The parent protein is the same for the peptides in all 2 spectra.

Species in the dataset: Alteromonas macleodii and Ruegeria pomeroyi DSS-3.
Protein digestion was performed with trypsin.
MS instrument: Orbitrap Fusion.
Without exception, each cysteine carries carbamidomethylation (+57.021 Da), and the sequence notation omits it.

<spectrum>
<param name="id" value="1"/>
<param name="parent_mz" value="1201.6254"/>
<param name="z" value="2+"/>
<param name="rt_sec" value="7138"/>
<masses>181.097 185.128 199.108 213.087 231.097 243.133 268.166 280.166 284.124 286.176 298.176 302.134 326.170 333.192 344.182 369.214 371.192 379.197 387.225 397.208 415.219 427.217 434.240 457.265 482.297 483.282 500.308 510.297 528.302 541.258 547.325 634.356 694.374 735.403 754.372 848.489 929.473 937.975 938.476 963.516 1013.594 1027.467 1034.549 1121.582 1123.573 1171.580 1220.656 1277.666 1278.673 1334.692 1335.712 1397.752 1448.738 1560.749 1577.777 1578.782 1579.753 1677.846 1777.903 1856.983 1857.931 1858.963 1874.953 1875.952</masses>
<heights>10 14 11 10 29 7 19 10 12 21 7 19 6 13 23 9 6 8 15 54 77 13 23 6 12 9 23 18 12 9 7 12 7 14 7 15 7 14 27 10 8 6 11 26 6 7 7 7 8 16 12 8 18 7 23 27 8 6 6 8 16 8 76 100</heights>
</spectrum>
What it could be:
1. LATEIPTVENGGVSADLTSITWK | 99%
Ion assignments: 181.097 is internal PT-18, 185.128 is b2, 199.108 is internal PT, 213.087 is internal TE-18, 231.097 is internal TE, 243.133 is internal EI, 268.166 is b3-18, 280.166 is internal PTV-18, 284.124 is internal ATE-18, 286.176 is b3, 298.176 is internal PTV, 302.134 is internal ATE, 326.170 is internal TEI-18, 333.192 is y2, 344.182 is internal TEI, 387.225 is a4, 397.208 is b4-18, 415.219 is b4, 427.217 is internal PTVE, 434.240 is y3, 500.308 is a5, 510.297 is b5-18, 528.302 is b5, 541.258 is internal PTVEN, 547.325 is y4, 634.356 is y5, 735.403 is y6, 848.489 is y7, 929.473 is y18-17^2, 937.975 is y18^2, 938.476 is y18^2 13C, 963.516 is y8, 1034.549 is y9, 1121.582 is y10, 1220.656 is y11, 1277.666 is y12, 1278.673 is y12 13C, 1334.692 is y13, 1448.738 is y14, 1560.749 is y15-17, 1577.777 is y15, 1578.782 is y15 13C, 1777.903 is y17, 1857.931 is y18-17, 1874.953 is y18, 1875.952 is y18 13C

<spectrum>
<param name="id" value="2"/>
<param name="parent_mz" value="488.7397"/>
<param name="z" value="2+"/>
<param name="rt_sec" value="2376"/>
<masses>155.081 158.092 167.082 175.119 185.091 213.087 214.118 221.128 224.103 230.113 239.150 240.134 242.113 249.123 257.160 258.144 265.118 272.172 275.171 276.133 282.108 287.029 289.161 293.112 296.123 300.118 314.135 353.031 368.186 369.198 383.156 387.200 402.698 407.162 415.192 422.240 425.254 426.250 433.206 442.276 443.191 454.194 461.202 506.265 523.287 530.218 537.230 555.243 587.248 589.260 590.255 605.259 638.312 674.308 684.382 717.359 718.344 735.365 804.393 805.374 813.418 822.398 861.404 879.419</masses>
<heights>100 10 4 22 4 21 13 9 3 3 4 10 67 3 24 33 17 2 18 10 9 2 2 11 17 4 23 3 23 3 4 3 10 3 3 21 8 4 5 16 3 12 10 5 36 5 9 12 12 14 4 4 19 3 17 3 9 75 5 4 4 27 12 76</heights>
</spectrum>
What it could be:
1. PGSPDTFQK | 99%
Ion assignments: 155.081 is b2, 167.082 is internal SP-18, 185.091 is internal SP, 213.087 is internal PD, 214.118 is a3, 221.128 is internal TF-28, 224.103 is b3-18, 242.113 is b3, 249.123 is internal TF, 257.160 is y2-18, 258.144 is y2-17, 275.171 is y2, 276.133 is internal FQ, 282.108 is internal SPD-18, 296.123 is internal PDT-18, 300.118 is internal SPD, 314.135 is internal PDT, 368.186 is y6^2, 402.698 is y7-18^2, 422.240 is y3, 454.194 is b5, 461.202 is internal PDTF, 506.265 is y4-17, 523.287 is y4, 537.230 is b6-18, 555.243 is b6, 589.260 is internal PDTFQ, 638.312 is y5, 717.359 is y6-18, 718.344 is y6-17, 735.365 is y6, 804.393 is y7-18, 805.374 is y7-17, 822.398 is y7, 861.404 is y8-18, 879.419 is y8

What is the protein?
Peptide/opine/nickel uptake family ABC transporter, periplasmic substrate-binding protein (SPO2814, Q5LPN4, Ruegeria pomeroyi).

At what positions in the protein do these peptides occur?
LATEIPTVENGGVSADLTSITWK (82-104), PGSPDTFQK (445-453).

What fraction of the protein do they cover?
The peptides cover 32 of the 573 residues, i.e. 6%.